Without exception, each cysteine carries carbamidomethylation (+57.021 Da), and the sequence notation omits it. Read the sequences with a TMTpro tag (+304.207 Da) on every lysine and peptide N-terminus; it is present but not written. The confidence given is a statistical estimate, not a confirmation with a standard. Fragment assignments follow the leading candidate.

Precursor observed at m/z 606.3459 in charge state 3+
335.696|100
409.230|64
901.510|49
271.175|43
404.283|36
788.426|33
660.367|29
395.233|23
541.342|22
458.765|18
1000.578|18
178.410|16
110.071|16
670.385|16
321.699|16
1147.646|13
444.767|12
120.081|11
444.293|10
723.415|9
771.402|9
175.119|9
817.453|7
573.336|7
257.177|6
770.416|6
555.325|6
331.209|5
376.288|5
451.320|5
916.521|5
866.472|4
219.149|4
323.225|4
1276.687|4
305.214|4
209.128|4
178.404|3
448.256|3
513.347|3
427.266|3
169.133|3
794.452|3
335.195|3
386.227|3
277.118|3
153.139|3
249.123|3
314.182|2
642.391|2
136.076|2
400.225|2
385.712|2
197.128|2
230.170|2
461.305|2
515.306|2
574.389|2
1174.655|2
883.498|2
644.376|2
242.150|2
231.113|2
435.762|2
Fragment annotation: y1 +R (175.119); y3 +GV (331.209); y4 +L (444.293); y5 +E (573.336); y6 +S (660.367); y7 +Q (788.426); y8 +L (901.510); y9 +V (1000.578); y10 +F (1147.646); y11 +E (1276.687); b1 +V (404.283); b2 +H (541.342); b2 2+ (271.175); b3 +E (670.385); b3 2+ (335.696); b4 +F (817.453); b4 2+ (409.230); b5 +V (916.521); b5 2+ (458.765); b6 2+ +L (515.306); y3-NH3 (314.182); y4-NH3 (427.266); y5-H2O (555.325); y7-H2O (770.416); y7-NH3 (771.402); y7-H2O 2+ (385.712); y8-H2O (883.498); b4-H2O 2+ (400.225); a1 (376.288); a2 (513.347); a3 (642.391); internal LQ (242.150); internal EF-CO (249.123); internal EF (277.118); Imm-H (110.071); Imm-F (120.081); whole tag (305.214)
Assignment: VHEFVLQSELGVR, 99%
PTMs: only the fixed ones | Monoisotopic mass: 1816.0168 Da | Intensity explained: 80% | Bond coverage: 11 of 12 | From protein: Leucine--tRNA ligase, mitochondrial (LARS2, Q15031) | Location: 866-878 | Measured neutral mass: 1816.016 Da

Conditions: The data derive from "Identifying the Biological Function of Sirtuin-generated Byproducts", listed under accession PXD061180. The sample was obtained from Homo sapiens. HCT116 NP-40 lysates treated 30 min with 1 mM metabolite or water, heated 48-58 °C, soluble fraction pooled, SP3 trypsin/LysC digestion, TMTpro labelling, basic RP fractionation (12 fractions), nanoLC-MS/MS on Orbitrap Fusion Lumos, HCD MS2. Recorded for this sample: strain: HCT116; material: cell lysate; extract: soluble fraction after 48-58 °C heat gradient; multiplexed treatments: water control, O-acetyl-ADP-ribose, ADP-ribose, nicotinamide, NAD, AMP (1 mM each). Digested with trypsin. The instrument was Orbitrap Fusion Lumos, and the fragmentation method was HCD.